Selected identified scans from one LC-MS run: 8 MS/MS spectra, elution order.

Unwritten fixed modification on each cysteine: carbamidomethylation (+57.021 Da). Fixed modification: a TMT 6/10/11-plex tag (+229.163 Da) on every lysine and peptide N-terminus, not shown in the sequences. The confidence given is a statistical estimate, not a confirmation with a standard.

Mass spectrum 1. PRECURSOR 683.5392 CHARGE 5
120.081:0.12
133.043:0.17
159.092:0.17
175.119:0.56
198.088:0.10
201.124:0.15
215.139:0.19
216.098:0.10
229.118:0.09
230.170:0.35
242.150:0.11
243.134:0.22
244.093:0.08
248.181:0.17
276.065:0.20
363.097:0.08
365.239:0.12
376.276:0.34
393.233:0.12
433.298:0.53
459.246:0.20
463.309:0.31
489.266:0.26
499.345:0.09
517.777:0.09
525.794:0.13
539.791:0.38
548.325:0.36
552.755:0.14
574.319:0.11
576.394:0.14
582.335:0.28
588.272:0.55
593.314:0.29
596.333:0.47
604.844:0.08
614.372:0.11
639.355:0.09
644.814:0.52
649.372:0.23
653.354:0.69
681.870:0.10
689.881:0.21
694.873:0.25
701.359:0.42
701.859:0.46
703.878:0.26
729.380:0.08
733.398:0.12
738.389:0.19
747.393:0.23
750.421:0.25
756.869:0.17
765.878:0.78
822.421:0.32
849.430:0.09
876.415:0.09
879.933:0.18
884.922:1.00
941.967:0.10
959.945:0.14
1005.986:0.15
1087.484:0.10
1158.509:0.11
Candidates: {"YAELRDTINTSCDIELLAACREEFHR picked at isotope +2": 0.99}
Bond coverage: 17 of 25
Order taken from the database: A2-E3, L4-D6, A19-E23, F24-H25
Annotation:
120.081:0.12 (immonium F)
133.043:0.17 (immonium C(cam))
159.092:0.17 (n/a)
175.119:0.56 (y1)
198.088:0.10 (int(NT-H2O))
201.124:0.15 (int(DI-CO))
215.139:0.19 (int(TI))
216.098:0.10 (int(NT))
229.118:0.09 (int(DI))
230.170:0.35 (cleaved tag)
242.150:0.11 (n/a)
243.134:0.22 (int(EL))
244.093:0.08 (n/a)
248.181:0.17 (n/a)
276.065:0.20 (int(CD))
363.097:0.08 (int(SCD))
365.239:0.12 (a1)
376.276:0.34 (n/a)
393.233:0.12 (b1)
433.298:0.53 (n/a)
459.246:0.20 (y3)
463.309:0.31 (n/a)
489.266:0.26 (b6^2)
499.345:0.09 (n/a)
517.777:0.09 (n/a)
525.794:0.13 (n/a)
539.791:0.38 (b7^2)
548.325:0.36 (n/a)
552.755:0.14 (y8^2)
574.319:0.11 (n/a)
576.394:0.14 (n/a)
582.335:0.28 (n/a)
588.272:0.55 (y9^2)
593.314:0.29 (b3)
596.333:0.47 (b8^2)
604.844:0.08 (n/a)
614.372:0.11 (n/a)
639.355:0.09 (n/a)
644.814:0.52 (y10^2)
649.372:0.23 (n/a)
653.354:0.69 (b9^2)
681.870:0.10 (n/a)
689.881:0.21 (n/a)
694.873:0.25 (b10-H2O^2)
701.359:0.42 (y11^2)
701.859:0.46 (y11^2 isotope)
703.878:0.26 (b10^2)
729.380:0.08 (n/a)
733.398:0.12 (n/a)
738.389:0.19 (b11-H2O^2)
747.393:0.23 (b11^2)
750.421:0.25 (n/a)
756.869:0.17 (y12-H2O^2)
765.878:0.78 (y12^2)
822.421:0.32 (y13^2)
849.430:0.09 (n/a)
876.415:0.09 (b13-NH3^2)
879.933:0.18 (y14^2)
884.922:1.00 (b13^2)
941.967:0.10 (n/a)
959.945:0.14 (y15^2)
1005.986:0.15 (b15^2)
1087.484:0.10 (y8-NH3)
1158.509:0.11 (y9-NH3)

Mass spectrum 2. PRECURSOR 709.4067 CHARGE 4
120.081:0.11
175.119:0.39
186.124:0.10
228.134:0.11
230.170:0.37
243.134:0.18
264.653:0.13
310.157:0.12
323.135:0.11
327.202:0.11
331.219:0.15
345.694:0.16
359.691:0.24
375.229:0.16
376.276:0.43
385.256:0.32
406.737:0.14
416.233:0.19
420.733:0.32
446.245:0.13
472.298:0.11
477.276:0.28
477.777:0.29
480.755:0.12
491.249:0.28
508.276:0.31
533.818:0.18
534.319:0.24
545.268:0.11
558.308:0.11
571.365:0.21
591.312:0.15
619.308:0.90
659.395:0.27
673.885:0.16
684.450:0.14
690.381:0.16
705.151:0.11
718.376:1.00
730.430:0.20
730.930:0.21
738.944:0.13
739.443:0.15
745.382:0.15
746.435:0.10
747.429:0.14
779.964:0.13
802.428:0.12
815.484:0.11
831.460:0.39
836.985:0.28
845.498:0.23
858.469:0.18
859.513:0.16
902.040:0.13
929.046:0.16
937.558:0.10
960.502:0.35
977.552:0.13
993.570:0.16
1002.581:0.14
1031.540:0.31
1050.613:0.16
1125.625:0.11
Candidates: {"TCQVLEALNVLVNRPNIREPLR picked at isotope +1": 0.99}
Bond coverage: 11 of 21
Order taken from the database: N9-V10, L11-E19, P20-L21
Annotation:
120.081:0.11 (n/a)
175.119:0.39 (y1)
186.124:0.10 (n/a)
228.134:0.11 (int(QV))
230.170:0.37 (cleaved tag)
243.134:0.18 (int(LE))
264.653:0.13 (n/a)
310.157:0.12 (n/a)
323.135:0.11 (n/a)
327.202:0.11 (int(LNV))
331.219:0.15 (b1)
345.694:0.16 (n/a)
359.691:0.24 (n/a)
375.229:0.16 (n/a)
376.276:0.43 (n/a)
385.256:0.32 (y3)
406.737:0.14 (n/a)
416.233:0.19 (n/a)
420.733:0.32 (n/a)
446.245:0.13 (n/a)
472.298:0.11 (n/a)
477.276:0.28 (n/a)
477.777:0.29 (n/a)
480.755:0.12 (n/a)
491.249:0.28 (b2)
508.276:0.31 (n/a)
533.818:0.18 (n/a)
534.319:0.24 (n/a)
545.268:0.11 (n/a)
558.308:0.11 (n/a)
571.365:0.21 (n/a)
591.312:0.15 (a3)
619.308:0.90 (b3)
659.395:0.27 (n/a)
673.885:0.16 (y11-NH3^2)
684.450:0.14 (n/a)
690.381:0.16 (a4)
705.151:0.11 (n/a)
718.376:1.00 (b4)
730.430:0.20 (y12-NH3^2)
730.930:0.21 (y12-NH3^2 isotope)
738.944:0.13 (y12^2)
739.443:0.15 (y12^2 isotope)
745.382:0.15 (n/a)
746.435:0.10 (n/a)
747.429:0.14 (n/a)
779.964:0.13 (y13-NH3^2)
802.428:0.12 (n/a)
815.484:0.11 (n/a)
831.460:0.39 (b5)
836.985:0.28 (y14-NH3^2)
845.498:0.23 (y14^2)
858.469:0.18 (n/a)
859.513:0.16 (n/a)
902.040:0.13 (y15^2)
929.046:0.16 (y16-NH3^2)
937.558:0.10 (y16^2)
960.502:0.35 (b6)
977.552:0.13 (y8-NH3)
993.570:0.16 (y17-NH3^2)
1002.581:0.14 (n/a)
1031.540:0.31 (b7)
1050.613:0.16 (n/a)
1125.625:0.11 (n/a)

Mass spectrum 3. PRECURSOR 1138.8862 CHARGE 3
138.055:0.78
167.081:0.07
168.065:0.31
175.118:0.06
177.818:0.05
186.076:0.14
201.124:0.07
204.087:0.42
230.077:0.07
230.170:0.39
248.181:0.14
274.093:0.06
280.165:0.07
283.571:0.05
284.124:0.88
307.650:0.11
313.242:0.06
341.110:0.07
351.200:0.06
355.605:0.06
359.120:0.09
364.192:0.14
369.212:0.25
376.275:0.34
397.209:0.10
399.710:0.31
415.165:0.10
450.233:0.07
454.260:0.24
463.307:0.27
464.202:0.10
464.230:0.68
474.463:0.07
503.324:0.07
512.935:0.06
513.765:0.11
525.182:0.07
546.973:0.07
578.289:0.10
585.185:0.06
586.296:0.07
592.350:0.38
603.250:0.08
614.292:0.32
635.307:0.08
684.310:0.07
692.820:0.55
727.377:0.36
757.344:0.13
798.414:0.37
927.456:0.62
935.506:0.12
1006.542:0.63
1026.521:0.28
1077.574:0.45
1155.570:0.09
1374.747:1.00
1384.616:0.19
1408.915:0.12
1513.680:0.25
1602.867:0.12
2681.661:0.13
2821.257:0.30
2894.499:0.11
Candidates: {"SHCIAEVENDEMPADLPSLAAD[-18.0106]FVESK": 0.85}
Precursor mass error: -4.6 ppm
Bond coverage: 18 of 26
Order taken from the database: S1-H2, M12-A14, D15-L16, P17-L19, D22-V24
Annotation:
138.055:0.78 (n/a)
167.081:0.07 (n/a)
168.065:0.31 (n/a)
175.118:0.06 (n/a)
177.818:0.05 (n/a)
186.076:0.14 (n/a)
201.124:0.07 (int(SL))
204.087:0.42 (n/a)
230.077:0.07 (int(ND))
230.170:0.39 (cleaved tag)
248.181:0.14 (n/a)
274.093:0.06 (n/a)
280.165:0.07 (n/a)
283.571:0.05 (n/a)
284.124:0.88 (int(PAD))
307.650:0.11 (b3^2)
313.242:0.06 (n/a)
341.110:0.07 (int(END-H2O))
351.200:0.06 (n/a)
355.605:0.06 (n/a)
359.120:0.09 (int(END))
364.192:0.14 (b4^2)
369.212:0.25 (int(PSLA))
376.275:0.34 (y1)
397.209:0.10 (int(PADL))
399.710:0.31 (b5^2)
415.165:0.10 (int(MPAD))
450.233:0.07 (n/a)
454.260:0.24 (b2)
463.307:0.27 (y2)
464.202:0.10 (n/a)
464.230:0.68 (b6^2)
474.463:0.07 (n/a)
503.324:0.07 (n/a)
512.935:0.06 (n/a)
513.765:0.11 (b7^2)
525.182:0.07 (n/a)
546.973:0.07 (n/a)
578.289:0.10 (b8^2)
585.185:0.06 (n/a)
586.296:0.07 (a3)
592.350:0.38 (y3)
603.250:0.08 (n/a)
614.292:0.32 (b3)
635.307:0.08 (b9^2)
684.310:0.07 (b10-NH3^2)
692.820:0.55 (b10^2)
727.377:0.36 (b4)
757.344:0.13 (b11^2)
798.414:0.37 (b5)
927.456:0.62 (b6)
935.506:0.12 (y6)
1006.542:0.63 (y7)
1026.521:0.28 (b7)
1077.574:0.45 (y8)
1155.570:0.09 (b8)
1374.747:1.00 (y11)
1384.616:0.19 (n/a)
1408.915:0.12 (n/a)
1513.680:0.25 (b11)
1602.867:0.12 (y13)
2681.661:0.13 (n/a)
2821.257:0.30 (n/a)
2894.499:0.11 (n/a)

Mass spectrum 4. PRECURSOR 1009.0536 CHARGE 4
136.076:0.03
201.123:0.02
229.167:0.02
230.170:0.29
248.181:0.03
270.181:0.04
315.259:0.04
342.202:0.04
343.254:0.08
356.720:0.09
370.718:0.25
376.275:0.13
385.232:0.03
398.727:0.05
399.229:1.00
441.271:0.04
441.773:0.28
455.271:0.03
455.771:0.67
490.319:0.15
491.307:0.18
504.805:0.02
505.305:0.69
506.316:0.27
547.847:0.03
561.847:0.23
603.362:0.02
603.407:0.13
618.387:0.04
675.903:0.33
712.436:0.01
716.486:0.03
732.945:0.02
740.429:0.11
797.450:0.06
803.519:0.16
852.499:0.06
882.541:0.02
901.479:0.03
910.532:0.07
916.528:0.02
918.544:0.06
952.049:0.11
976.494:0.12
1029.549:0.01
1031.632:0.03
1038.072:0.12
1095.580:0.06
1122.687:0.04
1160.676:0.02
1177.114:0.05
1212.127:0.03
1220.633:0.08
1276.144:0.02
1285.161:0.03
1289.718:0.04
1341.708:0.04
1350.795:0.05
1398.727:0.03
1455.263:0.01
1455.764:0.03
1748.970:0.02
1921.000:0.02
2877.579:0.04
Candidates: {"IYPHGLVLLDLQSYDGDAQGKEEIDSILNK picked at isotope +2": 0.90, "IYPHGLVLLDLQ[+0.9840]SYDGDAQGKEEIDSILNK picked at isotope +1": 0.05}
Deamidation and a 13C precursor both add about 1 Da.
Bond coverage: 25 of 29
Order taken from the database: P3-H4, L11-Q12, G16-D17, G20-K21
Annotation, taking the likeliest candidate:
136.076:0.03 (immonium Y)
201.123:0.02 (int(SI))
229.167:0.02 (n/a)
230.170:0.29 (cleaved tag)
248.181:0.03 (n/a)
270.181:0.04 (int(GLV))
315.259:0.04 (a1)
342.202:0.04 (int(LLD))
343.254:0.08 (b1)
356.720:0.09 (n/a)
370.718:0.25 (b4^2)
376.275:0.13 (y1)
385.232:0.03 (n/a)
398.727:0.05 (n/a)
399.229:1.00 (b5^2)
441.271:0.04 (int(VLLD))
441.773:0.28 (n/a)
455.271:0.03 (n/a)
455.771:0.67 (b6^2)
490.319:0.15 (y2)
491.307:0.18 (n/a)
504.805:0.02 (n/a)
505.305:0.69 (b7^2)
506.316:0.27 (b2)
547.847:0.03 (n/a)
561.847:0.23 (b8^2)
603.362:0.02 (n/a)
603.407:0.13 (y3)
618.387:0.04 (b9^2)
675.903:0.33 (b10^2)
712.436:0.01 (a4)
716.486:0.03 (y4)
732.945:0.02 (n/a)
740.429:0.11 (b4)
797.450:0.06 (b5)
803.519:0.16 (y5)
852.499:0.06 (y11^2)
882.541:0.02 (a6)
901.479:0.03 (n/a)
910.532:0.07 (b6)
916.528:0.02 (y12^2)
918.544:0.06 (y6)
952.049:0.11 (y13^2)
976.494:0.12 (n/a)
1029.549:0.01 (y15-NH3^2)
1031.632:0.03 (y7)
1038.072:0.12 (y15^2)
1095.580:0.06 (y16^2)
1122.687:0.04 (b8)
1160.676:0.02 (y8)
1177.114:0.05 (y17^2)
1212.127:0.03 (y18-NH3^2)
1220.633:0.08 (y18^2)
1276.144:0.02 (y19-NH3^2)
1285.161:0.03 (n/a)
1289.718:0.04 (y9)
1341.708:0.04 (n/a)
1350.795:0.05 (b10)
1398.727:0.03 (y21^2)
1455.263:0.01 (y22^2)
1455.764:0.03 (y22^2 isotope)
1748.970:0.02 (n/a)
1921.000:0.02 (n/a)
2877.579:0.04 (n/a)

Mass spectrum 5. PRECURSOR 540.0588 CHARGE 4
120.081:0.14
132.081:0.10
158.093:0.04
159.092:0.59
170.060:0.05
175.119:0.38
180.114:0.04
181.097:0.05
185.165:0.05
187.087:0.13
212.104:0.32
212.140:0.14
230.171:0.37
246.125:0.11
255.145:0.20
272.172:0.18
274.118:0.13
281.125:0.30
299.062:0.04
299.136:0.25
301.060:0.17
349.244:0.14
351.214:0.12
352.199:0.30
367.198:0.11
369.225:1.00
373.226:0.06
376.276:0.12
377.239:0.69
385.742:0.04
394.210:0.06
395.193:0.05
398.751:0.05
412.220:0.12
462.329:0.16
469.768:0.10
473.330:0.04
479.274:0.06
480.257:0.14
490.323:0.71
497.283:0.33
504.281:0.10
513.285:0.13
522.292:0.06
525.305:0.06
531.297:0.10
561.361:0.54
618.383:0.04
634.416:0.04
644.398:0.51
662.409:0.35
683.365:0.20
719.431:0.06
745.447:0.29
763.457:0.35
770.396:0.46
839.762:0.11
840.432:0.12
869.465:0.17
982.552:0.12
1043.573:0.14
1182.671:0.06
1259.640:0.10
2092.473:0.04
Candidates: {"FLATTPNSLLVSWQPPR picked at isotope +1": 0.99}
Bond coverage: 14 of 16
Order taken from the database: P6-N7, S8-L9
Annotation:
120.081:0.14 (immonium F)
132.081:0.10 (n/a)
158.093:0.04 (y1-NH3)
159.092:0.59 (immonium W)
170.060:0.05 (n/a)
175.119:0.38 (y1)
180.114:0.04 (n/a)
181.097:0.05 (n/a)
185.165:0.05 (n/a)
187.087:0.13 (n/a)
212.104:0.32 (int(PN))
212.140:0.14 (n/a)
230.171:0.37 (cleaved tag)
246.125:0.11 (int(SW-CO))
255.145:0.20 (y2-NH3)
272.172:0.18 (y2)
274.118:0.13 (int(SW))
281.125:0.30 (int(PNS-H2O))
299.062:0.04 (n/a)
299.136:0.25 (int(PNS))
301.060:0.17 (n/a)
349.244:0.14 (a1)
351.214:0.12 (y3-H2O)
352.199:0.30 (y3-NH3)
367.198:0.11 (n/a)
369.225:1.00 (y3)
373.226:0.06 (n/a)
376.276:0.12 (n/a)
377.239:0.69 (b1)
385.742:0.04 (n/a)
394.210:0.06 (n/a)
395.193:0.05 (n/a)
398.751:0.05 (n/a)
412.220:0.12 (int(PNSL))
462.329:0.16 (a2)
469.768:0.10 (n/a)
473.330:0.04 (n/a)
479.274:0.06 (y4-H2O)
480.257:0.14 (y4-NH3)
490.323:0.71 (b2)
497.283:0.33 (y4)
504.281:0.10 (n/a)
513.285:0.13 (n/a)
522.292:0.06 (n/a)
525.305:0.06 (int(PNSLL))
531.297:0.10 (n/a)
561.361:0.54 (b3)
618.383:0.04 (n/a)
634.416:0.04 (a4)
644.398:0.51 (b4-H2O)
662.409:0.35 (b4)
683.365:0.20 (y5)
719.431:0.06 (n/a)
745.447:0.29 (b5-H2O)
763.457:0.35 (b5)
770.396:0.46 (y6)
839.762:0.11 (n/a)
840.432:0.12 (n/a)
869.465:0.17 (y7)
982.552:0.12 (y8)
1043.573:0.14 (b8-H2O)
1182.671:0.06 (y10)
1259.640:0.10 (n/a)
2092.473:0.04 (n/a)

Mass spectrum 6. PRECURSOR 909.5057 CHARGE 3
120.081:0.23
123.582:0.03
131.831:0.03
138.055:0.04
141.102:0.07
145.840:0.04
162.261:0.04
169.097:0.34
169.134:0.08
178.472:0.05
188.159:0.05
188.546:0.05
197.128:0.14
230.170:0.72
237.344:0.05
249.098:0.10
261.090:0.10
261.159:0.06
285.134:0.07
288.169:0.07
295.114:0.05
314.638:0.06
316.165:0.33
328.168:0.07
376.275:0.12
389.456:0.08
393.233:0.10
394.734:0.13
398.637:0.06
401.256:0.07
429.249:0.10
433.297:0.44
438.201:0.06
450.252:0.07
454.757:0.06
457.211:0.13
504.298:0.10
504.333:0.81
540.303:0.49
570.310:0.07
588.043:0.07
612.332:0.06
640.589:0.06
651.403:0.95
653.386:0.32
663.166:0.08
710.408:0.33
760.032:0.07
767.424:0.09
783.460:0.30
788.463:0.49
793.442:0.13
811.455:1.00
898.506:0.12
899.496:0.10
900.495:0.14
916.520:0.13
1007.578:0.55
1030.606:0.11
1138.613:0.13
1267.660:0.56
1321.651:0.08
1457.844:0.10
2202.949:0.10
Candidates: {"YFLGTPVMEPAFIIQHFAGK picked at isotope +2": 0.99}
Bond coverage: 14 of 19
Order taken from the database: P6-V7, P10-I14
Annotation:
120.081:0.23 (immonium F)
123.582:0.03 (n/a)
131.831:0.03 (n/a)
138.055:0.04 (n/a)
141.102:0.07 (int(PA-CO))
145.840:0.04 (n/a)
162.261:0.04 (n/a)
169.097:0.34 (int(PA))
169.134:0.08 (int(PV-CO))
178.472:0.05 (n/a)
188.159:0.05 (n/a)
188.546:0.05 (n/a)
197.128:0.14 (int(PV))
230.170:0.72 (cleaved tag)
237.344:0.05 (n/a)
249.098:0.10 (n/a)
261.090:0.10 (int(ME))
261.159:0.06 (int(FL))
285.134:0.07 (int(HF))
288.169:0.07 (n/a)
295.114:0.05 (n/a)
314.638:0.06 (n/a)
316.165:0.33 (int(PAF))
328.168:0.07 (int(PVM))
376.275:0.12 (y1)
389.456:0.08 (n/a)
393.233:0.10 (b1)
394.734:0.13 (y5^2)
398.637:0.06 (n/a)
401.256:0.07 (n/a)
429.249:0.10 (int(PAFI))
433.297:0.44 (y2)
438.201:0.06 (n/a)
450.252:0.07 (y6-NH3^2)
454.757:0.06 (n/a)
457.211:0.13 (int(PVME))
504.298:0.10 (n/a)
504.333:0.81 (y3)
540.303:0.49 (b2)
570.310:0.07 (n/a)
588.043:0.07 (n/a)
612.332:0.06 (n/a)
640.589:0.06 (n/a)
651.403:0.95 (y4)
653.386:0.32 (b3)
663.166:0.08 (n/a)
710.408:0.33 (b4)
760.032:0.07 (n/a)
767.424:0.09 (n/a)
783.460:0.30 (a5)
788.463:0.49 (y5)
793.442:0.13 (b5-H2O)
811.455:1.00 (b5)
898.506:0.12 (n/a)
899.496:0.10 (y6-NH3)
900.495:0.14 (y14-NH3^2)
916.520:0.13 (y6)
1007.578:0.55 (b7)
1030.606:0.11 (n/a)
1138.613:0.13 (b8)
1267.660:0.56 (b9)
1321.651:0.08 (n/a)
1457.844:0.10 (y11)
2202.949:0.10 (n/a)

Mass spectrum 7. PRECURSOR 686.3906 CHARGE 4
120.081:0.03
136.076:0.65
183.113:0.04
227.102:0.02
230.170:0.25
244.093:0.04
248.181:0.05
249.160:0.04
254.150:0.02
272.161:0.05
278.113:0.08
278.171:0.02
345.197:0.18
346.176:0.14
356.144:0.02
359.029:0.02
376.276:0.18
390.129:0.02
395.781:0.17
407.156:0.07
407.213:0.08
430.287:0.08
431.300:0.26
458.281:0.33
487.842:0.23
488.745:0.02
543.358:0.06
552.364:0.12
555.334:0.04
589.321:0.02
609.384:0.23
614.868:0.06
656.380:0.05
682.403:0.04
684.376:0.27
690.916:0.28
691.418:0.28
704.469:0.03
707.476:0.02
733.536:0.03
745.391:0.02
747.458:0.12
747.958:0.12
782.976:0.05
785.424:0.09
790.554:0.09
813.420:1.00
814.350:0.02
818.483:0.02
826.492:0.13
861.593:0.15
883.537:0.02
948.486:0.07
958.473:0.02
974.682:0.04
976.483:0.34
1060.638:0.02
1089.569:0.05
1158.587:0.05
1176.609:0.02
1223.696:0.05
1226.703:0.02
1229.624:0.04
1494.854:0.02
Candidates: {"DLPEEYLSAIYNEIAGKK picked at isotope +2": 0.99}
Bond coverage: 17 of 17
Order taken from the database: none
Annotation:
120.081:0.03 (n/a)
136.076:0.65 (immonium Y)
183.113:0.04 (n/a)
227.102:0.02 (int(PE))
230.170:0.25 (cleaved tag)
244.093:0.04 (int(NE))
248.181:0.05 (n/a)
249.160:0.04 (n/a)
254.150:0.02 (int(LSA-H2O))
272.161:0.05 (int(LSA))
278.113:0.08 (int(YN))
278.171:0.02 (n/a)
345.197:0.18 (b1)
346.176:0.14 (n/a)
356.144:0.02 (int(PEE))
359.029:0.02 (n/a)
376.276:0.18 (y1)
390.129:0.02 (n/a)
395.781:0.17 (y3^2)
407.156:0.07 (int(YNE))
407.213:0.08 (n/a)
430.287:0.08 (a2)
431.300:0.26 (y4^2)
458.281:0.33 (b2)
487.842:0.23 (y5^2)
488.745:0.02 (n/a)
543.358:0.06 (y6-H2O^2)
552.364:0.12 (y6^2)
555.334:0.04 (b3)
589.321:0.02 (n/a)
609.384:0.23 (y7^2)
614.868:0.06 (n/a)
656.380:0.05 (a4)
682.403:0.04 (y8-NH3^2)
684.376:0.27 (b4)
690.916:0.28 (y8^2)
691.418:0.28 (y8^2 isotope)
704.469:0.03 (n/a)
707.476:0.02 (n/a)
733.536:0.03 (y2)
745.391:0.02 (n/a)
747.458:0.12 (y9^2)
747.958:0.12 (y9^2 isotope)
782.976:0.05 (y10^2)
785.424:0.09 (a5)
790.554:0.09 (y3)
813.420:1.00 (b5)
814.350:0.02 (n/a)
818.483:0.02 (n/a)
826.492:0.13 (y11^2)
861.593:0.15 (y4)
883.537:0.02 (n/a)
948.486:0.07 (a6)
958.473:0.02 (b6-H2O)
974.682:0.04 (y5)
976.483:0.34 (b6)
1060.638:0.02 (n/a)
1089.569:0.05 (b7)
1158.587:0.05 (b8-H2O)
1176.609:0.02 (b8)
1223.696:0.05 (n/a)
1226.703:0.02 (n/a)
1229.624:0.04 (b9-H2O)
1494.854:0.02 (n/a)

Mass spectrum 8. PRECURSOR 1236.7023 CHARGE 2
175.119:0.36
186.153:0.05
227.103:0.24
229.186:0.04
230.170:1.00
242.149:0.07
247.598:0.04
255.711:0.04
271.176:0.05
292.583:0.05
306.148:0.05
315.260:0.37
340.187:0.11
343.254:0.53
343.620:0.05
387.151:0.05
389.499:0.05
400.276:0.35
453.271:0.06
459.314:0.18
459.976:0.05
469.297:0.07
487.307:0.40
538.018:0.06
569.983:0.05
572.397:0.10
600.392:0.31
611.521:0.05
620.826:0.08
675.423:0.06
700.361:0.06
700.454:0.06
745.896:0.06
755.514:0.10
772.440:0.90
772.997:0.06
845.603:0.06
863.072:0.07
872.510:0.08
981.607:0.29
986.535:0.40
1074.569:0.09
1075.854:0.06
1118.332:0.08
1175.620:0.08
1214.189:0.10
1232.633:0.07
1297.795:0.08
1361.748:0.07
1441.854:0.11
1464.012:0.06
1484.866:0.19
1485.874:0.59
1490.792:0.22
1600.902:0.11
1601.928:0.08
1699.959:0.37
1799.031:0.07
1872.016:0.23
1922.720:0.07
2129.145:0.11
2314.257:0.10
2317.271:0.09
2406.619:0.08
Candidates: {"LGSLGDVDSTTLTPELLLQIR picked at isotope +2": 0.90}
Bond coverage: 9 of 20
Order taken from the database: G5-D6, V7-D8, S9-T13, P14-E15, L16-I20
Annotation:
175.119:0.36 (y1)
186.153:0.05 (n/a)
227.103:0.24 (int(PE))
229.186:0.04 (n/a)
230.170:1.00 (cleaved tag)
242.149:0.07 (int(LQ))
247.598:0.04 (n/a)
255.711:0.04 (n/a)
271.176:0.05 (y2-NH3)
292.583:0.05 (n/a)
306.148:0.05 (n/a)
315.260:0.37 (a1)
340.187:0.11 (int(PEL))
343.254:0.53 (b1)
343.620:0.05 (n/a)
387.151:0.05 (int(GDVD))
389.499:0.05 (n/a)
400.276:0.35 (b2)
453.271:0.06 (int(PELL))
459.314:0.18 (a3)
459.976:0.05 (n/a)
469.297:0.07 (b3-H2O)
487.307:0.40 (b3)
538.018:0.06 (n/a)
569.983:0.05 (n/a)
572.397:0.10 (a4)
600.392:0.31 (b4)
611.521:0.05 (n/a)
620.826:0.08 (n/a)
675.423:0.06 (n/a)
700.361:0.06 (n/a)
700.454:0.06 (n/a)
745.896:0.06 (n/a)
755.514:0.10 (y6)
772.440:0.90 (b6)
772.997:0.06 (n/a)
845.603:0.06 (n/a)
863.072:0.07 (n/a)
872.510:0.08 (n/a)
981.607:0.29 (y8)
986.535:0.40 (b8)
1074.569:0.09 (n/a)
1075.854:0.06 (n/a)
1118.332:0.08 (n/a)
1175.620:0.08 (n/a)
1214.189:0.10 (n/a)
1232.633:0.07 (n/a)
1297.795:0.08 (n/a)
1361.748:0.07 (n/a)
1441.854:0.11 (n/a)
1464.012:0.06 (n/a)
1484.866:0.19 (y13)
1485.874:0.59 (y13 isotope)
1490.792:0.22 (n/a)
1600.902:0.11 (n/a)
1601.928:0.08 (n/a)
1699.959:0.37 (n/a)
1799.031:0.07 (n/a)
1872.016:0.23 (n/a)
1922.720:0.07 (n/a)
2129.145:0.11 (n/a)
2314.257:0.10 (n/a)
2317.271:0.09 (n/a)
2406.619:0.08 (n/a)

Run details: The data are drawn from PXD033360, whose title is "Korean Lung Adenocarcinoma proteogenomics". Sample: Homo sapiens. Conditions of this sample: material: lung tissue; clinical group: never-smoker lung adenocarcinoma without EGFR or ALK alteration; extract: tryptic peptides, high-pH reversed-phase fraction, global proteome; fraction: 5. The enzyme used for digestion was trypsin. Acquisition details: instrument Q Exactive, fragmentation HCD.